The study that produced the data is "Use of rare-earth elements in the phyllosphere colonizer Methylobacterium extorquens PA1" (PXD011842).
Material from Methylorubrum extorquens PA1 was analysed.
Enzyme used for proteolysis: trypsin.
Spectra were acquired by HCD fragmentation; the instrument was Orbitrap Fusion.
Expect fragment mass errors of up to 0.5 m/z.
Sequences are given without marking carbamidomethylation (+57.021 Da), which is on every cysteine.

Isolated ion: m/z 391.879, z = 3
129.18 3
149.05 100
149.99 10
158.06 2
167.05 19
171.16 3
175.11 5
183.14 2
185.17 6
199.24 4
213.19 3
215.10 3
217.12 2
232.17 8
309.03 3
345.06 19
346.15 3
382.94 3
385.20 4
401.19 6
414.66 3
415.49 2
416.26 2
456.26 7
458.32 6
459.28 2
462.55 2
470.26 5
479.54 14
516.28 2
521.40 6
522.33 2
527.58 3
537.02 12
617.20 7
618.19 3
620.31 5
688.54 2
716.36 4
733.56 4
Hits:
* TDERDVLLGR: confident, 99%
PTMs: none
Explained intensity: 29%
Bonds covered: 7 of 9
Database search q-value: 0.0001
Neutral mass: 1172.615 Da
Order taken from the database: E3-D5
Identified fragments: 345.06 y3, 479.54 y8 2+, 537.02 y9 2+, 232.17 y2, 617.20 b5, 458.32 y4, 175.11 y1, 716.36 b6, 215.10 y2-NH3, 618.19 b5 M+1, 217.12 b2, 459.28 y4 M+1, 158.06 y1-NH3